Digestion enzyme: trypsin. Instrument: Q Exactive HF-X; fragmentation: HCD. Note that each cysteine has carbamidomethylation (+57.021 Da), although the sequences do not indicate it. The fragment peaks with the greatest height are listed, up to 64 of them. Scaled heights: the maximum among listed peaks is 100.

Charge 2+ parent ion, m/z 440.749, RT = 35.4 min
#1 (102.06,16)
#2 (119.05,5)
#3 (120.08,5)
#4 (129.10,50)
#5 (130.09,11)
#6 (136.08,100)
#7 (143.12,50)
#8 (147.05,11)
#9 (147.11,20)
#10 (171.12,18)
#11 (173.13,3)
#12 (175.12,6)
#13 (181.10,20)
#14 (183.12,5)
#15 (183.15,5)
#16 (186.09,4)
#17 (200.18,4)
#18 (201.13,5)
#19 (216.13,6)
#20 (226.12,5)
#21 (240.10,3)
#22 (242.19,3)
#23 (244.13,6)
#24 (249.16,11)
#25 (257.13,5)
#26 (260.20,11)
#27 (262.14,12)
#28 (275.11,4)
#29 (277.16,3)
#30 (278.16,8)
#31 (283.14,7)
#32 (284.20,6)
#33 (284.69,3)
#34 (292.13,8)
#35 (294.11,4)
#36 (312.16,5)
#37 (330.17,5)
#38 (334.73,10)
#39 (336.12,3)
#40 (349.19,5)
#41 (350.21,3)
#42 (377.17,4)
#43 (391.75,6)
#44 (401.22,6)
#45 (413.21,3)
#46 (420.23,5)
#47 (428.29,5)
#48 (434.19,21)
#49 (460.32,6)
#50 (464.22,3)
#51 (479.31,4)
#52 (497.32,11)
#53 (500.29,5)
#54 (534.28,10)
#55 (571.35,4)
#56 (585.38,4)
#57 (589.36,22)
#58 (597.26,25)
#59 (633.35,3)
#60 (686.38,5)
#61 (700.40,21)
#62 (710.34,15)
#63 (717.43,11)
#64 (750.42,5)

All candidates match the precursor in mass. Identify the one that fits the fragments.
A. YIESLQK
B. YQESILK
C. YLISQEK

Answer: B
Matched b and y ions per candidate: 3 for A, 6 for B and 3 for C.

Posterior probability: 99%
Peaks accounted for:
136.08 Imm-Y
129.10 y1-H2O
589.36 y5
700.40 y6-NH3
147.11 y1
102.06 Imm-E
717.43 y6
260.20 y2
130.09 y1-NH3
292.13 b2
460.32 y4
330.17 int ESI
312.16 int ESI-H2O
275.11 b2-NH3
571.35 y5-H2O
350.21 y6-H2O 2+
242.19 y2-H2O
Probable second peptide in the scan: KVTVEEVNAAMK (3+, m/z 440.25): y2 278.16, y3 349.19, y4 420.23, b4 428.29, y5 534.28, y6 633.35, b6 686.38